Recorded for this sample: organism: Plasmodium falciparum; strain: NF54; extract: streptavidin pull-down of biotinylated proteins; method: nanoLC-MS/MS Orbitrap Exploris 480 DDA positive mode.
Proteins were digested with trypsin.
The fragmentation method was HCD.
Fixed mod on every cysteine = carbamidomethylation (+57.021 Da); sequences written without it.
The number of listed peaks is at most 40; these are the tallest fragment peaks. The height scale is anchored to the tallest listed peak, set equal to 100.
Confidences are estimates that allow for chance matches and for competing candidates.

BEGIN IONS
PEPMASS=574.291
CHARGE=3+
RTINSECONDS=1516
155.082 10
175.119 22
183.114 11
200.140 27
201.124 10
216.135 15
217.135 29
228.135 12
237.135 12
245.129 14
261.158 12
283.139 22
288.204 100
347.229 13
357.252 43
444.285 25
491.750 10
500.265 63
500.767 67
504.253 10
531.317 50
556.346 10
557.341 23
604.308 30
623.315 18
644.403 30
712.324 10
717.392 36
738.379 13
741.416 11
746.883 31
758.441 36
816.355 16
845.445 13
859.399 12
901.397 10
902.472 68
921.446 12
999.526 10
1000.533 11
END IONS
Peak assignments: {"216.135": "b2+", "357.252": "y3+", "444.285": "y4+", "531.317": "y5+", "644.403": "y6+", "741.416": "y7-NH3+", "758.441": "y7+", "816.355": "b7+"}
Sequences that fit:
* SKQENDNFNISSPLK - 99%
Modified residues: none
Elemental formula: C73H117N21O27
Calculated mass: 1719.8428 Da
Backbone bonds with an ion: 7 of 14
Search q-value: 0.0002
Order not fixed by the main ion series: S1-K2, Q3-N7, P13-K15